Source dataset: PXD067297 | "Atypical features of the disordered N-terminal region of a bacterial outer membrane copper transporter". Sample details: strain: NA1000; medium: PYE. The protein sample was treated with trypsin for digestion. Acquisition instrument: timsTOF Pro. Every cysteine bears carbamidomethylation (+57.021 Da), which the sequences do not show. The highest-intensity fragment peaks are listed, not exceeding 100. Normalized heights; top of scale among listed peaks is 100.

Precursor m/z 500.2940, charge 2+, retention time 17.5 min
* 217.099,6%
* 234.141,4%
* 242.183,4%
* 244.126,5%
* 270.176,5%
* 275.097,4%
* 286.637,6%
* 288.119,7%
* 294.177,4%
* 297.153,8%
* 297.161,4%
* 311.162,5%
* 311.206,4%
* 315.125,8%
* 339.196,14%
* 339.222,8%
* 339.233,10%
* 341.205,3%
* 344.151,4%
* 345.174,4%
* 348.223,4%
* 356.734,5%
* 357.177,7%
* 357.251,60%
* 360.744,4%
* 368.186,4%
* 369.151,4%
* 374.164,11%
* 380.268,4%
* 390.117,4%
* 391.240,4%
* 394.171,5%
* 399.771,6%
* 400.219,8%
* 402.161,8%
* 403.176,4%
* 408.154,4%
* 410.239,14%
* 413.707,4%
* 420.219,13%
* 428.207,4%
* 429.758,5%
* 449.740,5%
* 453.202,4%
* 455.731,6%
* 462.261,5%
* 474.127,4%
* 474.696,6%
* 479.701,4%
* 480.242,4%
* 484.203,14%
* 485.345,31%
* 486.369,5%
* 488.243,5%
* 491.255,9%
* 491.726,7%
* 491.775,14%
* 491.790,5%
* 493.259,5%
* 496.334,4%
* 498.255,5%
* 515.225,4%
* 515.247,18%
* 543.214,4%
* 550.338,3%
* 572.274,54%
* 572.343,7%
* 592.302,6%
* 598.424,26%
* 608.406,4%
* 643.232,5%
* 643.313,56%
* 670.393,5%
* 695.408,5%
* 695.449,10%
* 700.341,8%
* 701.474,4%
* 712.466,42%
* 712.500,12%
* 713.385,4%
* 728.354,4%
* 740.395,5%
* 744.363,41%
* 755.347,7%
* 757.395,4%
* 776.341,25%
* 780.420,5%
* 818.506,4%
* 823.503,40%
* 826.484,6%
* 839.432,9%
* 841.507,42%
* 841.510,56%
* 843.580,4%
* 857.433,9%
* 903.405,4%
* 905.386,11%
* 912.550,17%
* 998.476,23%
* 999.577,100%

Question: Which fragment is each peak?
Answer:
357.25,y3 +PLK
485.35,y4 +K
598.42,y5 +I
712.47,y6 +N
356.73,y6(2+)
841.51,y7 +E
912.55,y8 +A
288.12,b3 +SAE
402.16,b4 +N
515.25,b5 +I
740.40,b7 +KP
695.45,y6-NH3
348.22,y6-NH3(2+)
823.50,y7-H2O
374.16,a4
491.78,precursor-NH3(2+)
999.58,precursor
357.18,int ENI

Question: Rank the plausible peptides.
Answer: SAENIKPLK (0.99)

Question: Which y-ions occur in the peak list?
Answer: y3, y4, y5, y6, y7 and y8.

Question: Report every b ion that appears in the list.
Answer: b3, b4, b5 and b7.

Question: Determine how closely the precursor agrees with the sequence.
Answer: The mass error is -2.6 ppm, as the calculated m/z is 500.2953.

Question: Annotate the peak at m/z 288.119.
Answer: At m/z 288.119 the ion is b3, which denotes the first 3 residues (SAE), charge 1+.